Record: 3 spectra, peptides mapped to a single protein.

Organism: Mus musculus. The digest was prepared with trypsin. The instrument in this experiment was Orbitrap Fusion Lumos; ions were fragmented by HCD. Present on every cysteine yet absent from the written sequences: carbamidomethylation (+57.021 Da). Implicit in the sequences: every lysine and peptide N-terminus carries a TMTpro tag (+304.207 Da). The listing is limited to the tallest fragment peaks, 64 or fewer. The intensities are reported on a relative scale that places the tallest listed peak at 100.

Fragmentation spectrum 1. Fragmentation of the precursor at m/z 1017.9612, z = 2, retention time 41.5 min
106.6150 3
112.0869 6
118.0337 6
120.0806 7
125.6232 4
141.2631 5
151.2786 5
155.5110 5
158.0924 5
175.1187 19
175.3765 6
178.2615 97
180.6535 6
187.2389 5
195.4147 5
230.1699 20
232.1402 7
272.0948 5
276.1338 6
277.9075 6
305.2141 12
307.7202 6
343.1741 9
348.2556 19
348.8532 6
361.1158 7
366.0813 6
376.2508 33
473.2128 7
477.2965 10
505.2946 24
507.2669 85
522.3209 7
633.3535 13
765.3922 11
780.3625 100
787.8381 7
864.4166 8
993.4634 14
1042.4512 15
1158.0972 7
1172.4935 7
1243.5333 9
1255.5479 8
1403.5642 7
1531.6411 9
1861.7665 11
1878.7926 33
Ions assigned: immonium R-NH3 at 112.09; immonium F at 120.08; y1-NH3 at 158.09; y1 at 175.12; y2 at 232.14; FQ internal at 276.13; intact tag at 305.21; y3-NH3 at 343.17; a1 at 348.26; CAE internal at 361.12; b1 at 376.25; a2 at 477.30; b2 at 505.29; y4 at 507.27; b3 at 633.35; y7 at 780.36; b5 at 864.42; b6 at 993.46; y9 at 1042.45; b8 at 1255.55
Match: AEQCAEFDGTDFQGR, 99%

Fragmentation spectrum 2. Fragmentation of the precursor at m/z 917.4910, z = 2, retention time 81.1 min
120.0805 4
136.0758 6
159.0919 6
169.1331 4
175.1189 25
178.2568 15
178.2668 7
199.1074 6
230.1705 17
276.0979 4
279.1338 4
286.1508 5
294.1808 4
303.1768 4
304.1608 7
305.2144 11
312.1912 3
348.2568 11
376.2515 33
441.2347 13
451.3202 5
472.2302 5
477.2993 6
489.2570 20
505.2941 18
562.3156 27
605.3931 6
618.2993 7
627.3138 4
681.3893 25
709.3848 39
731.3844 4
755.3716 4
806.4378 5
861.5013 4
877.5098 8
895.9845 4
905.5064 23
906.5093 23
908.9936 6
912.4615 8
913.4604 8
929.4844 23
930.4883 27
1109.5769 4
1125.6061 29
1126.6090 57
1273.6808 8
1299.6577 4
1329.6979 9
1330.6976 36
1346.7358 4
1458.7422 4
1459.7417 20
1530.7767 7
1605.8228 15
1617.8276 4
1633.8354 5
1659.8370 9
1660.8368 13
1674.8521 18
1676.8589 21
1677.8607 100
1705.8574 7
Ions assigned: immonium F at 120.08; immonium W at 159.09; y1 at 175.12; y2-NH3 at 286.15; PVP internal at 294.18; y2 at 303.18; intact tag at 305.21; PTI internal at 312.19; a1 at 348.26; b1 at 376.25; PTIE internal at 441.23; y3-NH3 at 472.23; a2 at 477.30; y3 at 489.26; b2 at 505.29; b3 at 562.32; y4 at 618.30; PTIEW internal at 627.31; a4 at 681.39; b4 at 709.38; y5 at 731.38; PTIEWQ internal at 755.37; b5 at 806.44; a6 at 877.51; b6 at 905.51; b6 M+1 at 906.51; y7-NH3 at 912.46; y7-NH3 M+1 at 913.46; y7 at 929.48; y7 M+1 at 930.49; y9 at 1125.61; y11 at 1329.70; y12 at 1458.74
Match: AEGFPVPTIEWQR, 90%

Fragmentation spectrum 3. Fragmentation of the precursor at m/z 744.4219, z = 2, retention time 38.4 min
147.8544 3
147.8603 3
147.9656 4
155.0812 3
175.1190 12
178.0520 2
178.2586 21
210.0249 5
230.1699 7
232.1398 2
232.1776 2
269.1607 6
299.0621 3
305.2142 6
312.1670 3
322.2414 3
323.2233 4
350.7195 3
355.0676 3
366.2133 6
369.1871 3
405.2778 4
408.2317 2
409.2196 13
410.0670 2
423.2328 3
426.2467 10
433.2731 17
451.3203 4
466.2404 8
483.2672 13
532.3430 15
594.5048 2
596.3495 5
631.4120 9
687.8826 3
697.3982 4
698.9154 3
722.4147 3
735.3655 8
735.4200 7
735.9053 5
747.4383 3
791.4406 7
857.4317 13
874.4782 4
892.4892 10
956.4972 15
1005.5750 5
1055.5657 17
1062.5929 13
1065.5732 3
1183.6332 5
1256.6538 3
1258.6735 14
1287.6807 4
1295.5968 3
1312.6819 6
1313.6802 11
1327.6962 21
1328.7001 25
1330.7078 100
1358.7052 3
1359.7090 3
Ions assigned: y1 at 175.12; y2 at 232.14; intact tag at 305.21; y3-NH3 at 312.17; a1 at 405.28; y4-NH3 at 409.22; y4 at 426.25; b1 at 433.27; y5-NH3 at 466.24; y5 at 483.27; b2 at 532.34; y6 at 596.35; b3 at 631.41; y7 at 697.40; parent-H2O++ at 735.42; parent-NH3++ at 735.91; b4 at 791.44; y8 at 857.43; b5-H2O at 874.48; b5 at 892.49; y9 at 956.50; b6 at 1005.58; y10 at 1055.57; b7 at 1062.59
Match: QVVCTIGPPGR, 99%

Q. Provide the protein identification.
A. Papilin (Papln, Q9EPX2).

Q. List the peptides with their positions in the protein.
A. AEQCAEFDGTDFQGR (89-103), QVVCTIGPPGR (509-519), AEGFPVPTIEWQR (1067-1079).

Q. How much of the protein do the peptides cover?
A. Covered residues: 39/1280 (3%).